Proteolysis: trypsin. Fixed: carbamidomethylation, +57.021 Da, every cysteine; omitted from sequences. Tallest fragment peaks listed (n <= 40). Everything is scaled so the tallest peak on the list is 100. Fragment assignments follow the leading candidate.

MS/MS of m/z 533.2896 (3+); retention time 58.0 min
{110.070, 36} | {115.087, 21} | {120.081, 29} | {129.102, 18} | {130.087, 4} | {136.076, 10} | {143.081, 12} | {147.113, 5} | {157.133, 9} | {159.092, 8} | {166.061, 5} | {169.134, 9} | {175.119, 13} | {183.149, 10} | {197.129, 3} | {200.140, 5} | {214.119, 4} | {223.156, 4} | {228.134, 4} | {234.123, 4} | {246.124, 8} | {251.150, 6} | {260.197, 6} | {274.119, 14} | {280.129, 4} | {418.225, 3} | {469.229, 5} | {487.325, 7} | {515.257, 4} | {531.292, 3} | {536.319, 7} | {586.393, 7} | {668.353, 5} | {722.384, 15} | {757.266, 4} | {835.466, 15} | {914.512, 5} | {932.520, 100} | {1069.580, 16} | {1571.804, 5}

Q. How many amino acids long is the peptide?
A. Its length is 14 residues.

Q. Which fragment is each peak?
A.
932.52 y8
110.07 imm(H)
120.08 imm(F)
115.09 a2
1069.58 y9
722.38 y6
835.47 y7
274.12 int SW
175.12 y1
143.08 b2
159.09 imm(W)
246.12 int SW-CO
536.32 y4
251.15 int IH
914.51 y8-H2O
223.16 int IH-CO

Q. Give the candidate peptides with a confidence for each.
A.
1. AASWIHPLGETFIR | almost certain, 99%

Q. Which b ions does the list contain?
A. b2.

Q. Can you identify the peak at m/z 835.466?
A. The signal at m/z 835.466 is annotated y7: the last 7 residues (LGETFIR), charge 1+.

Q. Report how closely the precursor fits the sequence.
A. The theoretical m/z is 533.2877, which gives an error of +3.6 ppm.